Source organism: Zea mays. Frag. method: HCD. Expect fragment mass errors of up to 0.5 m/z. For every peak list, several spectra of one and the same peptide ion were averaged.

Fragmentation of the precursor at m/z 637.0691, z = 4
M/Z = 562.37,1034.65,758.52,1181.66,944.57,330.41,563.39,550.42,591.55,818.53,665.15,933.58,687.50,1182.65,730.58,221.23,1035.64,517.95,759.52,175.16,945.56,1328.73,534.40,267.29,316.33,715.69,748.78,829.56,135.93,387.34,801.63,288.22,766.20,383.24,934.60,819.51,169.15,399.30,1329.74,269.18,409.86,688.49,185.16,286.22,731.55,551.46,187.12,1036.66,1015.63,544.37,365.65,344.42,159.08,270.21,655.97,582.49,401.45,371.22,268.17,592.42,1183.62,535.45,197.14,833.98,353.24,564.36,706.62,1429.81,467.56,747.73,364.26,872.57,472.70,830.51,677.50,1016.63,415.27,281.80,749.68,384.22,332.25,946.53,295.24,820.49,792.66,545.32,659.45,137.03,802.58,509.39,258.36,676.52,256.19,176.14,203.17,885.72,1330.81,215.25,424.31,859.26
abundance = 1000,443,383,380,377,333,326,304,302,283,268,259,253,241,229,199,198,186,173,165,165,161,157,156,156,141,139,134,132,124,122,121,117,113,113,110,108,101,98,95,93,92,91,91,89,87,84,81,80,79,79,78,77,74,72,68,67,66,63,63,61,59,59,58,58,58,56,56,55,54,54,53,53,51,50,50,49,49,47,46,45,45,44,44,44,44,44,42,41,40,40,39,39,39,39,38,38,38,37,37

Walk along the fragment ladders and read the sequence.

The neutral mass is 2544.247 Da for the 4+ precursor at m/z 637.0691.

Beginning at water plus a proton (19.018), read the y ions from the C-terminus:
y1 175.16: +156.14 = R
y2 288.22: +113.06 = L/I
y3 387.34: +99.12 = V
y4 550.42: +163.08 = Y
y5 687.50: +137.08 = H
y6 818.53: +131.03 = M
y7 933.58: +115.05 = D
y8 1034.65: +101.07 = T
y9 1181.66: +147.01 = F
y10 1328.73: +147.07 = F
y11 1429.81: +101.08 = T
The last y ion falls 1115.44 short of MH+, which corresponds to a stretch that the mass alone does not identify

The b ions, taken from the N-terminus, build up from a proton (1.007):
b2 286.22: +285.21 = a gap that could be E + R, or V + W
b3 399.30: +113.08 = L/I
b4 562.37: +163.07 = Y
b5 659.45: +97.08 = P
b6 758.52: +99.07 = V
b7 829.56: +71.04 = A
b8 944.57: +115.01 = D
b9 1015.63: +71.06 = A

From b 1015.63, y 1429.81 and the neutral mass: 100.82 = T

These singly charged ions give only part of the sequence: <gap 285.21>LYPVADATTFFTDMHYVLR. I and L are not distinguished.

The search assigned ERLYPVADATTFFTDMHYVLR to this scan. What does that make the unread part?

The gap of 285.21 is ER, calculated 285.144.
Whole peptide: calculated 2544.247 Da, measured 2544.247.

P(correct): 99%
Annotation: 175.16: y1 | 288.22: y2 | 387.34: y3 | 550.42: y4 | 687.50: y5 | 344.42: y5^2 | 818.53: y6 | 409.86: y6^2 | 933.58: y7 | 1034.65: y8 | 517.95: y8^2 | 1181.66: y9 | 591.55: y9^2 | 1328.73: y10 | 665.15: y10^2 | 1429.81: y11 | 715.69: y11^2 | 766.20: y12^2 | 801.63: y13^2 | 286.22: b2 | 399.30: b3 | 562.37: b4 | 281.80: b4^2 | 659.45: b5 | 330.41: b5^2 | 758.52: b6 | 829.56: b7 | 415.27: b7^2 | 944.57: b8 | 1015.63: b9 | 269.18: b2-NH3 | 544.37: b4-H2O | 371.22: a3 | 534.40: a4 | 551.46: y4 isotope | 563.39: b4 isotope | 688.49: y5 isotope | 759.52: b6 isotope | 819.51: y6 isotope | 830.51: b7 isotope | 934.60: y7 isotope | 945.56: b8 isotope | 1035.64: y8 isotope | 1182.65: y9 isotope | 1329.74: y10 isotope